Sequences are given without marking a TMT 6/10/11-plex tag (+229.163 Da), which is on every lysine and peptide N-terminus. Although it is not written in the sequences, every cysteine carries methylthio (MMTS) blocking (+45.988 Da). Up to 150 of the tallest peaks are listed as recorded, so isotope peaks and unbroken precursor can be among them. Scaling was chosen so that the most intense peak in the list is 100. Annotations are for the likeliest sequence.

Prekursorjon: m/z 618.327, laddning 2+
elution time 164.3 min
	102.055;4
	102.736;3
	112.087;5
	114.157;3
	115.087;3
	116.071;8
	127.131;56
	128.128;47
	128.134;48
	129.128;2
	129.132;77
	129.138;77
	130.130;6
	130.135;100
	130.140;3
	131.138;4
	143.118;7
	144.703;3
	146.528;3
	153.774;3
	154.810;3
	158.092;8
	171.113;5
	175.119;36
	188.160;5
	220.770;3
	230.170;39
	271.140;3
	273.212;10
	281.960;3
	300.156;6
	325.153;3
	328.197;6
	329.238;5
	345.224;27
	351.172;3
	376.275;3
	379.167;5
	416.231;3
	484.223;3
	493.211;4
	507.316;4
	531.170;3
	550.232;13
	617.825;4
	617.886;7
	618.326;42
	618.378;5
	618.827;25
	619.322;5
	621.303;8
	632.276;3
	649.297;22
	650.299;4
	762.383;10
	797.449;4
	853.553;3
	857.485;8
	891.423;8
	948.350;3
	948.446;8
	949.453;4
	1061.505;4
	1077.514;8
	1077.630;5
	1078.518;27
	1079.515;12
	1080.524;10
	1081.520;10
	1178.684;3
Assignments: {"175.119": "y1 +R", "345.224": "y3 +GI", "857.485": "y8", "379.167": "b1 +C", "493.211": "b2 +N", "550.232": "b3 +G", "649.297": "b4 +V", "762.383": "b5 +L", "891.423": "b6 +E", "948.446": "b7 +G", "158.092": "y1-NH3", "328.197": "y3-NH3", "632.276": "b4-NH3", "351.172": "a1", "621.303": "a4", "618.326": "precursor²⁺", "143.118": "GI-CO internal", "171.113": "GI internal", "271.140": "NGV internal", "300.156": "LEG internal", "102.055": "E immonium", "112.087": "R-NH3 immonium", "230.170": "intact tag", "127.131": "reporter ion", "128.128": "reporter ion", "128.134": "reporter ion", "129.128": "reporter ion", "129.132": "reporter ion", "129.138": "reporter ion", "130.130": "reporter ion", "130.135": "reporter ion", "130.140": "reporter ion", "131.138": "reporter ion", "618.827": "precursor²⁺ iso1", "650.299": "b4 iso1", "949.453": "b7 iso1"}
First choice: CNGVLEGIR
Confidence in the match: very high, 99%
Formula: C48[13C]4H91N14[15N]O15S2; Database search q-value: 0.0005; Residues the ladder does not order: none

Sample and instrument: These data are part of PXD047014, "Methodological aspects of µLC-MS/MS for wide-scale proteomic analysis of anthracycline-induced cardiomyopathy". The specimen is from Oryctolagus cuniculus. The study tests whether microflow LC-MS/MS can replace nanoflow LC-MS/MS for deep TMT-based proteomics, applied to rabbit left ventricular myocardium from severe daunorubicin-induced cardiomyopathy. Three daunorubicin-treated and three saline control rabbits were TMT-labelled, pooled, and analysed after 1D or 2D (high-pH fractionation) separation. Conditions of this sample: strain: New Zealand White; material: left ventricular myocardium; tmt channels: daunorubicin-treated and saline control, 3 animals each. The digesting enzyme was trypsin. Mass spectrometer: Q Exactive. Fragmentation method: HCD.